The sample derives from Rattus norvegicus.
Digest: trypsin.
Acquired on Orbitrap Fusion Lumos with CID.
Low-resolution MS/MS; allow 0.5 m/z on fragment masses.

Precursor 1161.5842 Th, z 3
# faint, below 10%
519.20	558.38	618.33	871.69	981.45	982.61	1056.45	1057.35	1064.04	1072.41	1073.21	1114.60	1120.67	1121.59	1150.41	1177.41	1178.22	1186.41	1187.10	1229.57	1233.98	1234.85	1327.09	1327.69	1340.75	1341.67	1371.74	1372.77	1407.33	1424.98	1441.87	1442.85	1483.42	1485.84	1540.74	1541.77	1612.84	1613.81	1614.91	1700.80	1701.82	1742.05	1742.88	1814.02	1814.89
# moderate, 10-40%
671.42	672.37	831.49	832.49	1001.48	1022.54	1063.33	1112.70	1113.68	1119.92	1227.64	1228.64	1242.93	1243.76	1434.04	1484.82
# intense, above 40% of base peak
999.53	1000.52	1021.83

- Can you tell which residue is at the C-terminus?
  Arginine, R.

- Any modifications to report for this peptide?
  Yes. To be listed: a TMT 6/10/11-plex tag on the N-terminus and carbamidomethylation on C5.

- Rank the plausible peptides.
  [TMT6plex]-NTLLC[Carbamidomethyl]PQDAELQENWTLDLPANVVEGSAR - 99%

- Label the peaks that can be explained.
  {"519.20": "y5", "558.38": "b3", "618.33": "y6", "671.42": "b4", "672.37": "b4 13C", "831.49": "y8 or b5", "982.61": "y10-NH3", "999.53": "y10", "1000.52": "y10 13C", "1021.83": "b15++", "1063.33": "b16-H2O++", "1112.70": "y11", "1113.68": "y11 13C", "1227.64": "y12", "1242.93": "b19++", "1340.75": "y13", "1341.67": "y13 13C", "1371.74": "b10", "1372.77": "b10 13C", "1441.87": "y14", "1442.85": "y14 13C", "1484.82": "b11", "1485.84": "b11 13C", "1612.84": "b12"}